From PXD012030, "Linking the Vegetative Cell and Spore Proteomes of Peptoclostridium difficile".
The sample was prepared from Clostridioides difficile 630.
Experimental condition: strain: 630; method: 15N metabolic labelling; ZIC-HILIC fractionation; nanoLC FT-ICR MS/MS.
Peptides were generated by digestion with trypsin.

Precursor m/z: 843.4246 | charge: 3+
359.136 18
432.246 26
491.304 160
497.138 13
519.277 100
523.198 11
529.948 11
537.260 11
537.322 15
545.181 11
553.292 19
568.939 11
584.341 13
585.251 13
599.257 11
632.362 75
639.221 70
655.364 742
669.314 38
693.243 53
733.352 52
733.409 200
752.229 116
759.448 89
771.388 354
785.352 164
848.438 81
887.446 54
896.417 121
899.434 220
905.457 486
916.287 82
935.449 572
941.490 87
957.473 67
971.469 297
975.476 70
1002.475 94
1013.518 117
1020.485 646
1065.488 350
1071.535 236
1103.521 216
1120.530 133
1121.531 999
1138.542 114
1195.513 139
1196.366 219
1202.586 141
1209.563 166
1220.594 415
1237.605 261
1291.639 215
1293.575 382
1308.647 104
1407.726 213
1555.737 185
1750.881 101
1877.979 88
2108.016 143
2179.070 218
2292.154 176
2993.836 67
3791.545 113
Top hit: EIVNKDFEYVAVTDGDTLSIGDK
Assignment confidence: high, 99%
Mass error: +7.5 ppm; Explained intensity: 44%; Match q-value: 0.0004; Protein match: Oxidoreductase (CD630_16230, Q186H7); Species: Clostridioides difficile; Residues the ladder does not order: E1-K5, D6-E8, I20-K23
Assignments:
ion	m/z
y4	432.246
y5	519.277
y6	632.362
y7	733.409
y8	848.438
y9	905.457
y10	1020.485
y11	1121.531
y12	1220.594
y13	1291.639
b5	584.341
b8	975.476
b9	1138.542
b10	1237.605
b11	1308.647
b12	1407.726
y9-H2O	887.446
y10-H2O	1002.475
y11-H2O	1103.521
y12-H2O	1202.586
b8-H2O	957.473
b9-H2O	1120.530